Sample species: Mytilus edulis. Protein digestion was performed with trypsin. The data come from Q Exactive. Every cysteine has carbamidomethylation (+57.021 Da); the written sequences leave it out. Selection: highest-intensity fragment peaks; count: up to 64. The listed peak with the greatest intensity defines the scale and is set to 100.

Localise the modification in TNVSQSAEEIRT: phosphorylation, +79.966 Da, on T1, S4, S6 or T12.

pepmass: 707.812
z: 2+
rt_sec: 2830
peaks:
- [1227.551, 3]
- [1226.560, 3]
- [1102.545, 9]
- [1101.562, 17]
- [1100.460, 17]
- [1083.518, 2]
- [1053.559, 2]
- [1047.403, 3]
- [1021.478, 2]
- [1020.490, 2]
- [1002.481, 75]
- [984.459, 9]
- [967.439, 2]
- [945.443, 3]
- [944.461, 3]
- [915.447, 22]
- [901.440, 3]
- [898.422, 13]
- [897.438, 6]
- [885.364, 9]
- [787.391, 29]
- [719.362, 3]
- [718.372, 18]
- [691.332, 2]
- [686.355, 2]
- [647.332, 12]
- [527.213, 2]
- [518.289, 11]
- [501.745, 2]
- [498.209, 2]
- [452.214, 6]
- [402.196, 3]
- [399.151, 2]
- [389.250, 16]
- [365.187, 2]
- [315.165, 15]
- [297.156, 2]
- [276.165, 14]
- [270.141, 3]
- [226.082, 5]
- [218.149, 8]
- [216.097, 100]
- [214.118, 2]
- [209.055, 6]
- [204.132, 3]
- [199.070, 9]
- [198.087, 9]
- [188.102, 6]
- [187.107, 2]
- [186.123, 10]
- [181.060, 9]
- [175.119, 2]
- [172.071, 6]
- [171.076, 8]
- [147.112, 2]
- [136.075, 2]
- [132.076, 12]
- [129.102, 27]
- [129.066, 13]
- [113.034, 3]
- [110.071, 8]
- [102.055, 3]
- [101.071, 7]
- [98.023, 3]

b4 at 402.196 and y7 at 885.364 can be explained by S6 but not by S4. The site that agrees with b2 at 216.097, b3 at 315.165 and y9 at 1100.460 is S6 and not T1. The site that agrees with y2 at 276.165, y3 at 389.250 and y6 at 718.372 is S6 and not T12. Site = S6; peptide = TNVSQS[Phospho]AEEIRT.

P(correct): 99%
Peak assignments: Q immonium = 101.071, y1-H2O = 102.055, int NV-CO = 186.123, int VS = 187.107, a2 = 188.102, b2-H2O = 198.087, b2-NH3 = 199.070, int NV = 214.118, b2 = 216.097, y2 = 276.165, b3-H2O = 297.156, b3 = 315.165, y3 = 389.250, b4 = 402.196, y8-H2O^2 = 498.209, y9-H3PO4^2 = 501.745, y4 = 518.289, y5 = 647.332, y6 = 718.372, y7-H3PO4 = 787.391, y7 = 885.364, y8-H3PO4 = 915.447, y9-H3PO4 = 1002.481, y9 = 1100.460, y10-H3PO4 = 1101.562